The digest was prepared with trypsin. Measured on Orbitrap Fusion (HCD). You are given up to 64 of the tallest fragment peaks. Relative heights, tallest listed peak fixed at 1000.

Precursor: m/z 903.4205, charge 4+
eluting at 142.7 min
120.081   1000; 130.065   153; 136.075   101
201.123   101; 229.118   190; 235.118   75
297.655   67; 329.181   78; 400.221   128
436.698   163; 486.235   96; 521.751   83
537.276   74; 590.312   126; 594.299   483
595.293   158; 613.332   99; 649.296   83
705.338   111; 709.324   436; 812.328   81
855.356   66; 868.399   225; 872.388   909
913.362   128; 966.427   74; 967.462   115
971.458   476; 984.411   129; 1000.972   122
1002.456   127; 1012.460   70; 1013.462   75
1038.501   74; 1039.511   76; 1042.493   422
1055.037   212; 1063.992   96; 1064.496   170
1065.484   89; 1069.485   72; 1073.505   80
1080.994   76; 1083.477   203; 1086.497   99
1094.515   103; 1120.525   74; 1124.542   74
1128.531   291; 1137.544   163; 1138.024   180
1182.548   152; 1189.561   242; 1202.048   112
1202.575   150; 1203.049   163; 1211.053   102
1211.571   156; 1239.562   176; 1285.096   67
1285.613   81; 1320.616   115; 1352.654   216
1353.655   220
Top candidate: VEMEDAHTAVVGIPHGLDNW[Oxidation]SFFAVYDGHAGSR[Label:13C(6)15N(4)]
Confidence in the match: possible
Not ruled out: VEMEDAHTAVVGIP[Oxidation]HGLDNWSFFAVYDGHAGSR[Label:13C(6)15N(4)] [unlikely]; VEMEDAHTAVVGIPH[Oxidation]GLDNWSFFAVYDGHAGSR[Label:13C(6)15N(4)] [unlikely]
Precursor neutral mass: 3609.653 Da
Assigned peaks, assuming the first:
120.081  imm F
136.075  imm Y
201.123  a2
229.118  b2
235.118  int(PH)
297.655  y6(2+)
329.181  y3
400.221  y4
436.698  y8(2+)
486.235  y9(2+)
521.751  y10(2+)
537.276  y5
594.299  y6
709.324  y7
812.328  b7
855.356  y8-NH3
872.388  y8
971.458  y9
984.411  b9
1042.493  y10
1083.477  b10
1094.515  b20(2+)
1138.024  b21(2+)
1182.548  b11
1189.561  y11
1203.049  b22-NH3(2+)
1211.571  b22(2+)
1239.562  b12
1285.096  b23(2+)
1320.616  b24(2+)
1352.654  b13
1353.655  b13 isotope